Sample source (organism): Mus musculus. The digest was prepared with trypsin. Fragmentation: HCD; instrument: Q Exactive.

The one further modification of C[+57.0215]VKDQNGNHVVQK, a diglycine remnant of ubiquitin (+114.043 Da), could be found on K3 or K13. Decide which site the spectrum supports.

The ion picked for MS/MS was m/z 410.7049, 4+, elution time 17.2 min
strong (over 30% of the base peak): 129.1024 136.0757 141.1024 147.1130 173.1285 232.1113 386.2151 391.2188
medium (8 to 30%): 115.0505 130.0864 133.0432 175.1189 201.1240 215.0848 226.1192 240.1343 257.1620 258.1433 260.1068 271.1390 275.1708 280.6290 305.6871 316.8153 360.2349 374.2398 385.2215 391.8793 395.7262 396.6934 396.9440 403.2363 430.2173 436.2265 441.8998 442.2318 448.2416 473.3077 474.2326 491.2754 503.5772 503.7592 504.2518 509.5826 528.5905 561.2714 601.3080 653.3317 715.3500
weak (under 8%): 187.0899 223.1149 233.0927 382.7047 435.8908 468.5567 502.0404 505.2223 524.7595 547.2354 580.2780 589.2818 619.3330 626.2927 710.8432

It is K3, and not K13, that fits y1 at 147.1130, y3 at 374.2398 and y7^2+ at 391.2188. Site assignment: K3 (C[+57.0215]VK[+114.0429]DQNGNHVVQK).

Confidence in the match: 0.99
Peak assignments: 129.1024 (y1-H2O) | 130.0864 (y1-NH3) | 133.0432 (a1) | 147.1130 (y1) | 232.1113 (a2) | 257.1620 (y2-H2O) | 258.1433 (y2-NH3) | 260.1068 (b2) | 275.1708 (y2) | 305.6871 (y5^2+) | 374.2398 (y3) | 382.7047 (y7-NH3^2+) | 391.2188 (y7^2+) | 448.2416 (y8^2+) | 473.3077 (y4) | 503.7592 (y9-NH3^2+) | 561.2714 (y10-NH3^2+)